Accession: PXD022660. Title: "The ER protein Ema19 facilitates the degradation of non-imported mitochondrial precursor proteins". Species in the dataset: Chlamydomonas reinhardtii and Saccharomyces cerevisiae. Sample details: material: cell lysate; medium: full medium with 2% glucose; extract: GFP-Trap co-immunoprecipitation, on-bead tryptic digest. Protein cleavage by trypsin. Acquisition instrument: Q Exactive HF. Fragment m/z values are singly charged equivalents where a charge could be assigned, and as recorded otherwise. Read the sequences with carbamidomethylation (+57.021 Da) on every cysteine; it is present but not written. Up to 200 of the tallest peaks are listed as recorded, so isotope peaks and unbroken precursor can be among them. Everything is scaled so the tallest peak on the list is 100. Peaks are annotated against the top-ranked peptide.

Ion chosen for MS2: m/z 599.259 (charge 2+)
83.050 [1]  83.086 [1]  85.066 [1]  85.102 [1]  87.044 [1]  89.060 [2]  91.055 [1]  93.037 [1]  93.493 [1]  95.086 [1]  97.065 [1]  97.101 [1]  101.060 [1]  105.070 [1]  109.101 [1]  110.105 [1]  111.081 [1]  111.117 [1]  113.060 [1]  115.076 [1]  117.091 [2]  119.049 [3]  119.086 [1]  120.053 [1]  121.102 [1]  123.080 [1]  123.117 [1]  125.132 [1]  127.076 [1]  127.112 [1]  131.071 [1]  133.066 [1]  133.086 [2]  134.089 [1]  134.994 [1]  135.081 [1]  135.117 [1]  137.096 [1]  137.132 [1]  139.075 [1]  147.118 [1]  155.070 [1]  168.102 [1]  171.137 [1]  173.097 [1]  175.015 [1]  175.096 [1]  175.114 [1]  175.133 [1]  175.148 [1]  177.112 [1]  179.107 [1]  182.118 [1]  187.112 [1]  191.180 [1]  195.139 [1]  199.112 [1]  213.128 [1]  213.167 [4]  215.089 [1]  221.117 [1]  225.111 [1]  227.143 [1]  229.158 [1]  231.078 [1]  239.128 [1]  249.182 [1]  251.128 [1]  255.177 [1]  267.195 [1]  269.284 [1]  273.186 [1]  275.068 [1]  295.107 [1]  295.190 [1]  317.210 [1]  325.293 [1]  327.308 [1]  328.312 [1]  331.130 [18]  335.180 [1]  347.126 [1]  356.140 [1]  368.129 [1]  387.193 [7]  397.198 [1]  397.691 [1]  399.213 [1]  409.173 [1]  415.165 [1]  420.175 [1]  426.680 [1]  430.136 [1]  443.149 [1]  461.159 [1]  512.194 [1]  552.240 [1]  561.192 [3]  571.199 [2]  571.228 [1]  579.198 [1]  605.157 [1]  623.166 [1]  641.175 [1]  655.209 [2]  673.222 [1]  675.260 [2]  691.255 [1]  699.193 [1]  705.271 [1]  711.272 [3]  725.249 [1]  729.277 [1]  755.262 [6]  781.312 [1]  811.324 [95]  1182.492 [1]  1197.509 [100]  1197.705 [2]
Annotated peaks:
1197.509: prec
811.324: y7
387.193: b4
First choice: ADISSAMMEDK - weak, 45%